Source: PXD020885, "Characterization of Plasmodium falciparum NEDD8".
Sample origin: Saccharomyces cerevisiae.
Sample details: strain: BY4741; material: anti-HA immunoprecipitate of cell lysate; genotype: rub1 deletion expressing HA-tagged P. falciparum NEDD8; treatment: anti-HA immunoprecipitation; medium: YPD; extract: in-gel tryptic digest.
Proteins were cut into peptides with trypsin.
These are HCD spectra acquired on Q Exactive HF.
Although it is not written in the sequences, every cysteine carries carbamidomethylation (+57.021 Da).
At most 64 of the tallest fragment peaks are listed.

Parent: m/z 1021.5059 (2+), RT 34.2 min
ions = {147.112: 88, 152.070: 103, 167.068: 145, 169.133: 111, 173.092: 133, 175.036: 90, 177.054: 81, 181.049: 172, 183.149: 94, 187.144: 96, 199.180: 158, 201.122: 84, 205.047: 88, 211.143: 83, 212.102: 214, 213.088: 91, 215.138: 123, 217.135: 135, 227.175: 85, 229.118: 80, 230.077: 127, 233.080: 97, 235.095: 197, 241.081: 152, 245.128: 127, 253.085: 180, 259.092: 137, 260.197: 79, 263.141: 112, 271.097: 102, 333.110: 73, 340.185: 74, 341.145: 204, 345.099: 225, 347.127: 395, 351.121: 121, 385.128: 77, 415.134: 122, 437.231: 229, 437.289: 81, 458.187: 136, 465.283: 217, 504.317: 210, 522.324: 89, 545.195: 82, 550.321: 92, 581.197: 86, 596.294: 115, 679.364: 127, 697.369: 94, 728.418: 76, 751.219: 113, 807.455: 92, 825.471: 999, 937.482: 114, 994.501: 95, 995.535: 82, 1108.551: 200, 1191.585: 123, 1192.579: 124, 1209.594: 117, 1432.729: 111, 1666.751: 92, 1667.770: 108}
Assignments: 147.112 y1 +K, 728.418 y6, 825.471 y7 +P, 173.092 b2 +TA, 807.455 y7-18
Shortlist:
1. TAEEEEMNLGIPPIELEK	0.60
Observed mass: 2040.997 Da